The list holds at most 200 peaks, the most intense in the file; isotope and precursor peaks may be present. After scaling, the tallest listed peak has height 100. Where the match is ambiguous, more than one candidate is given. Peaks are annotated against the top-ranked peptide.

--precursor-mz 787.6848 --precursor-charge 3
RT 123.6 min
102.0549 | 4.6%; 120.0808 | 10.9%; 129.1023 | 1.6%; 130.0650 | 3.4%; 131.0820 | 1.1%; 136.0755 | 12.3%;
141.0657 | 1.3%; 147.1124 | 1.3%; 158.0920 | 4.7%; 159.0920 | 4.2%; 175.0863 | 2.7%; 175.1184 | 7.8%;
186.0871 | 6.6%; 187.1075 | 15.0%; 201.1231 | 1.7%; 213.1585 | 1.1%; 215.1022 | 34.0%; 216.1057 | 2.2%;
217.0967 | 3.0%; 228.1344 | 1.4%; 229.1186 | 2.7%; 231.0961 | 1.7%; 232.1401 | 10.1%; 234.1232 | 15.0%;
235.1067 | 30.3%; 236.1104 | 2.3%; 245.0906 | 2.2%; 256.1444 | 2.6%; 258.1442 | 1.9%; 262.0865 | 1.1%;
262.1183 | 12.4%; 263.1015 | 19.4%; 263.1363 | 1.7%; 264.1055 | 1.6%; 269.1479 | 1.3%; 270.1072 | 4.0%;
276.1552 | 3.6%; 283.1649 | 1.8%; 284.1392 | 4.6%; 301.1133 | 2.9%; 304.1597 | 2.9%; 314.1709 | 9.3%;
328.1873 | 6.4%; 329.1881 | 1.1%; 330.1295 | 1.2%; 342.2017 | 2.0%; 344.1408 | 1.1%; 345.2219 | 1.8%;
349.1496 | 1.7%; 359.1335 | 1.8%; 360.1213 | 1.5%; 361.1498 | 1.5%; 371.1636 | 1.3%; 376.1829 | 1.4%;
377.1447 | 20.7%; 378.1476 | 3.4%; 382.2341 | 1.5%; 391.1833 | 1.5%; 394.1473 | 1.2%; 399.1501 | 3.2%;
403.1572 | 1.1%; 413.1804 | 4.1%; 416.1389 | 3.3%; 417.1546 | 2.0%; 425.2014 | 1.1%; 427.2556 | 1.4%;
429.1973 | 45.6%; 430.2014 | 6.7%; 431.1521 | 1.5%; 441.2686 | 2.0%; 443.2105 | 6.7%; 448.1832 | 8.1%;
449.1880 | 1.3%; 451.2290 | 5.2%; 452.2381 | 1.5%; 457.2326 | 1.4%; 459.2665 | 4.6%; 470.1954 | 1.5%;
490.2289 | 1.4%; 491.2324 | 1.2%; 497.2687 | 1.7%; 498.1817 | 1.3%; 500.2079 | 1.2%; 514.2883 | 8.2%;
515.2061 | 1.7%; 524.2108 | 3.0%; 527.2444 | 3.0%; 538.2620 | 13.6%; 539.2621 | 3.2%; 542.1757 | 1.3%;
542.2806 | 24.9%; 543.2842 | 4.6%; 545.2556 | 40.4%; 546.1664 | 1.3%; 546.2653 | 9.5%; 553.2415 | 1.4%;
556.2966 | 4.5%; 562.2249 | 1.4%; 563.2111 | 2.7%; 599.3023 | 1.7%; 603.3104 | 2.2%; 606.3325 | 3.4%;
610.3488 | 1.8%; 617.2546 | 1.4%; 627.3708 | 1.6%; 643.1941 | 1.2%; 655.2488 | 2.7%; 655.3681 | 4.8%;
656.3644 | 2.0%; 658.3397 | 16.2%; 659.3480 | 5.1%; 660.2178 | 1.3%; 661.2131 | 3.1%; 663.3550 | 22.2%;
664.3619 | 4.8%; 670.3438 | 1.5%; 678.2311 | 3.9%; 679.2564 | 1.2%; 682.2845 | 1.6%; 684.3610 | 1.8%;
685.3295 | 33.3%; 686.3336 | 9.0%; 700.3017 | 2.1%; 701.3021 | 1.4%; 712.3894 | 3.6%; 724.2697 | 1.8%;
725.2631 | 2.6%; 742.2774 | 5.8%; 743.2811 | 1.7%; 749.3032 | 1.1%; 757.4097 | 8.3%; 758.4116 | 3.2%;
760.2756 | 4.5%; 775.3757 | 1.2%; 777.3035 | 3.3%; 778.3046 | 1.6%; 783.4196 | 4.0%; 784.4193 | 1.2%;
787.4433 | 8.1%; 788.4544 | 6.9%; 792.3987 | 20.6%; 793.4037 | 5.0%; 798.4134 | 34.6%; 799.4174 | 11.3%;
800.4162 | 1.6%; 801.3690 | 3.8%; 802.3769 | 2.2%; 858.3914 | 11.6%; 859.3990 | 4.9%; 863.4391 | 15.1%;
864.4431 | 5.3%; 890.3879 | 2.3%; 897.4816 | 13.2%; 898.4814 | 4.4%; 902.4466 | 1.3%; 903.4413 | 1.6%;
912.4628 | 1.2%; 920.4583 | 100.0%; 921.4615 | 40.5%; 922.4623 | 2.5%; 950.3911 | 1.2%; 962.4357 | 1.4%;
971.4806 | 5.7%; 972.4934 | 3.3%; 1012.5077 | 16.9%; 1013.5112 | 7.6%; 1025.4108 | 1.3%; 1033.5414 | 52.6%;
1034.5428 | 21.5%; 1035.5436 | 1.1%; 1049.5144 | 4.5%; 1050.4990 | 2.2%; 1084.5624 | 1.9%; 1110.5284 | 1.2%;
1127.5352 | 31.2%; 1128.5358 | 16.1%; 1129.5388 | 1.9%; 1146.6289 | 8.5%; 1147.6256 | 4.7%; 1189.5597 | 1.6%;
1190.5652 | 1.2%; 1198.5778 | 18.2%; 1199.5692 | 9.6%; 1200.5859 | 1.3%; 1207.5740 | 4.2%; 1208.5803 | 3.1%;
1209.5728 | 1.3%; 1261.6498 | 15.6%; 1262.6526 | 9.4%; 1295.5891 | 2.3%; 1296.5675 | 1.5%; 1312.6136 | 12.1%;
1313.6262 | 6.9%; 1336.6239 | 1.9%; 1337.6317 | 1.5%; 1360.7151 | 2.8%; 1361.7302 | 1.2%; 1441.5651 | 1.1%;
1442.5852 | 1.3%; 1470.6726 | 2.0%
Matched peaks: E immonium 102.0549, F immonium 120.0808, y1-18 129.1023, Y immonium 136.0755, y1 147.1124, W immonium 159.0920, a2 234.1232, b2-17 245.0906, y2-18 258.1442, b2 262.1183, internal PGD 270.1072, y2 276.1552, a3 349.1496, b3-18 359.1335, b3-17 360.1213, b3 377.1447, b3 13C 378.1476, y3 391.1833, internal PGDE 399.1501, internal PWE 413.1804, b4 524.2108, y5-18 527.2444, y5 545.2556, b5 655.2488, y6 658.3397, y6 13C 659.3480, b6-18 724.2697, b6-17 725.2631, b6 742.2774, b6 13C 743.2811, y7 757.4097, y7 13C 758.4116, y14-18(2+) 801.3690, y8-17 903.4413, b8 1025.4108, y9 1049.5144, y11-18 1189.5597, y11-18 13C 1190.5652, y11 1207.5740, y11 13C 1208.5803, y12 1336.6239, y12 13C 1337.6317, b12 1441.5651
Assignment: NFDFMSPWEGTEYVLPGDEK
Probability correct: 99%
Modified residues: none
Mass error: +0.8 ppm
Bond coverage: 15 of 19
Precursor neutral mass: 2360.033 Da
Order not fixed by the main ion series: N1-F2, P7-W8, G10-T11, P16-G17
Probable co-eluting peptide: DVVDILGAEGFNIGR (2+), giving y1 175.1184, b2 215.1022, y2 232.1401, b3 314.1709, y3 345.2219, b4 429.1973, y4 459.2665, b5 542.2806, y5 606.3325, b6 655.3681, y6 663.3550, b7 712.3894, b8 783.4196, y7 792.3987, y8 863.4391, b9 912.4628, y9 920.4583, y10 1033.5414, y11 1146.6289, y12 1261.6498, y13 1360.7151

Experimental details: Peptides were generated by digestion with trypsin. Fragmentation by HCD; spectra measured on Orbitrap Exploris 480.